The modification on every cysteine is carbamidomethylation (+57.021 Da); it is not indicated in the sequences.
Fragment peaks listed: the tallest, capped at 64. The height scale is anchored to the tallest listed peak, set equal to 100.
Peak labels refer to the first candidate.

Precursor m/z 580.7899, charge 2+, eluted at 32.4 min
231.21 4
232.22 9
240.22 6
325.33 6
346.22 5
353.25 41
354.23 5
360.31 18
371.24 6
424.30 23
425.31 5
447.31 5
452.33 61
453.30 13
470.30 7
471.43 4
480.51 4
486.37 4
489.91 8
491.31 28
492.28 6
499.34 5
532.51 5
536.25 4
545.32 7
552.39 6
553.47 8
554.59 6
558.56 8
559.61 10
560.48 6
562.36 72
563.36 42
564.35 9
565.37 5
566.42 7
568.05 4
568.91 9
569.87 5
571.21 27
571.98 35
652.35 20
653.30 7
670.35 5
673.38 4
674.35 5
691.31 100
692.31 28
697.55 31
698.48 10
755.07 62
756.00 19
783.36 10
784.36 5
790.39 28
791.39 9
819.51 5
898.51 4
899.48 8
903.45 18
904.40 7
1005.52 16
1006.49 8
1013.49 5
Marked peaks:
ion	m/z
y2 +GR	232.22
y3 +Q	360.31
y4 +M	491.31
y5 +A	562.36
y6 +E	691.31
y6^2+	346.22
y7 +V	790.39
y8 +L	903.45
b3 +EQL	371.24
b4 +V	470.30
b6 +EA	670.35
y5-NH3	545.32
y6-H2O	673.38
y6-NH3	674.35
y9-H2O	1013.49
b2-H2O	240.22
b3-H2O	353.25
b6-H2O	652.35
b7-H2O	783.36
y8^2+ or b4-H2O	452.33
p-H2O^2+	571.98
y4 iso1	492.28
y6 iso1	692.31
y7 iso1	791.39
y8 iso1	904.40
Rank 1: EQLVEAMQGR [confident]
Modifications: none
Chemical formula: C47H81N15O17S
Share of listed intensity explained: 56%
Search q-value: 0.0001
Protein match: Cns1/TTC4 wheel domain-containing protein (CHLRE_08g375650v5, A0A2K3DHN8)
Neutral mass: 1159.565 Da

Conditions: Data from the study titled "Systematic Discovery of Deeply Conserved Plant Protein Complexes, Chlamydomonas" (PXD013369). In terms of species, the sample is from Chlamydomonas reinhardtii. Sample details: run type: fraction series; material: whole cells; fraction: 50. Digested with trypsin. The peptide ions were fragmented by CID. Fragments were measured at unit resolution, so match them within 0.5 m/z.